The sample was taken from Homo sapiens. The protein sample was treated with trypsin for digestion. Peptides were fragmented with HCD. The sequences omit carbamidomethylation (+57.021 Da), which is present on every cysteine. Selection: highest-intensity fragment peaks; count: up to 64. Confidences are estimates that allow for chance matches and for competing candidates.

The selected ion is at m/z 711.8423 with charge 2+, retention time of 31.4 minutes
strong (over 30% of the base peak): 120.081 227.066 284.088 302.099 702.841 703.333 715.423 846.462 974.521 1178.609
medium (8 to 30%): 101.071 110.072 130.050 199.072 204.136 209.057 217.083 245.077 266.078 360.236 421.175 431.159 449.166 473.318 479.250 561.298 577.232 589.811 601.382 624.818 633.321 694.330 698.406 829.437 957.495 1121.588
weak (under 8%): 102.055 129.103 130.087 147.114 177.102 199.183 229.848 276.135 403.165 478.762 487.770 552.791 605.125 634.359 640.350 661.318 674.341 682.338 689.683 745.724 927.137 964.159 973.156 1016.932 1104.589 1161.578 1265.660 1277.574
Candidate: [Acetyl]-DSGFQMNQLRGK
Confidence: confident, 99%
Competing matches: n/a
Mass error: -1.5 ppm
Species: Homo sapiens
Neutral mass: 1421.670 Da
Residues the ladder does not order: none
Peak identities: 101.07 is imm. Q, 120.08 is imm. F, 129.10 is y1-H2O, 130.05 is a1, 130.09 is y1-NH3, 147.11 is y1, 204.14 is y2, 217.08 is a2, 227.07 is b2-H2O, 245.08 is b2, 276.14 is internal-FQ, 284.09 is b3-H2O, 302.10 is b3, 360.24 is y3, 421.18 is a4, 431.16 is b4-H2O, 449.17 is b4, 473.32 is y4, 479.25 is y8-NH3(2+), 487.77 is y8(2+), 552.79 is y9-NH3(2+), 561.30 is y9(2+), 577.23 is b5, 589.81 is y10(2+), 601.38 is y5, 624.82 is y11-NH3(2+), 633.32 is y11(2+), 698.41 is y6-NH3, 702.84 is prec-H2O(2+), 703.33 is prec-NH3(2+), 715.42 is y6, 829.44 is y7-NH3, 846.46 is y7, 957.50 is y8-NH3, 974.52 is y8, 1121.59 is y9, 1161.58 is y10-NH3, 1178.61 is y10, 1265.66 is y11